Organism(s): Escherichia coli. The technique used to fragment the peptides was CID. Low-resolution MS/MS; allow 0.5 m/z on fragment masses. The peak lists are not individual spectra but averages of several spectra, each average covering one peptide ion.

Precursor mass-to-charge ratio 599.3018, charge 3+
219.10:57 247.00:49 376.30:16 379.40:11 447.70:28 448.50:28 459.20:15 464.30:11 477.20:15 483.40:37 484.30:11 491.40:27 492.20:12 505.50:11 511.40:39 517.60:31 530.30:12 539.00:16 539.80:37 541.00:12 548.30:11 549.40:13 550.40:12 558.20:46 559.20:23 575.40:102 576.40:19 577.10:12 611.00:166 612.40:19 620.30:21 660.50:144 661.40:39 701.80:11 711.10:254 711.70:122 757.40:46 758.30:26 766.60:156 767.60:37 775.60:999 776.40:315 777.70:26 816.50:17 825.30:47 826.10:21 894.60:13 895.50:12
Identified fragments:
219.10  a2
247.00  b2
447.70  y8++
483.40  y9++
491.40  y5
492.20  y5 iso1
539.80  y10++
575.40  y11++
611.00  y12++
620.30  y6
660.50  y13++
711.10  y14++
757.40  y7
758.30  y7 iso1
766.60  y15-H2O++
775.60  y15++
825.30  y16++
Ranking: {"FVETVAALAHHEGMGAR": "99%"}
Chemical formula: C78H122N24O23S
Intensity explained: 69%
Backbone bonds with an ion: 12 of 16
Source protein: Cytosine deaminase (codA, P25524)
Location: 226-242
Protein's organism: Escherichia coli
Order not fixed by the main ion series: G13-R17